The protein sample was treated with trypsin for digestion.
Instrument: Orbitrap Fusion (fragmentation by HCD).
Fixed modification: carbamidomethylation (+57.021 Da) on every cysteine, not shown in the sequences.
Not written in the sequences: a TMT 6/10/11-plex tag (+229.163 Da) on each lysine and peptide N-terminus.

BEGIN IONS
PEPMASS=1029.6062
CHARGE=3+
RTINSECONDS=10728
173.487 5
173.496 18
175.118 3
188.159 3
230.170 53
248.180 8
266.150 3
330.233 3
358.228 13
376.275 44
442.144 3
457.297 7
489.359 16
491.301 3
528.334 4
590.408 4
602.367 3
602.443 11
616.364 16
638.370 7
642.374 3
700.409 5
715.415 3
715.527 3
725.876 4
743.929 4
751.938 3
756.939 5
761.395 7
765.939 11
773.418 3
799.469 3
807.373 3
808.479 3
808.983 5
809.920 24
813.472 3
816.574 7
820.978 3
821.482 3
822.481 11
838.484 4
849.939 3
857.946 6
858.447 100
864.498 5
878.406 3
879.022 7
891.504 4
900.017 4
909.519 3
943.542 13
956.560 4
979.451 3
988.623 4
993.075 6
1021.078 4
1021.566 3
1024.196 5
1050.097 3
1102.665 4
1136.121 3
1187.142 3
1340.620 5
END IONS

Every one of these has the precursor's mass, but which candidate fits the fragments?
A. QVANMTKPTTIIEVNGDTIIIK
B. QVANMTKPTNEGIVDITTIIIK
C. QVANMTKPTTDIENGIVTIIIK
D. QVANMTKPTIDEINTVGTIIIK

Candidate A. b and y ions with a match: 21 for A, 13 for B, 14 for C and 13 for D.

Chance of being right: 99%
Explained peaks:
mz,ion
230.170,whole tag
330.233,a1
358.228,b1
376.275,y1
457.297,b2
489.359,y2
528.334,b3
602.443,y3
616.364,b7(2+)
642.374,b4
715.415,b9(2+)
715.527,y4
756.939,b10-18(2+)
765.939,b10(2+)
773.418,b5
813.472,b11-18(2+)
816.574,y5
822.481,b11(2+)
879.022,b12(2+)
943.542,b13(2+)
988.623,y7
993.075,b14(2+)
1050.097,b15(2+)
1102.665,y8
1136.121,b17(2+)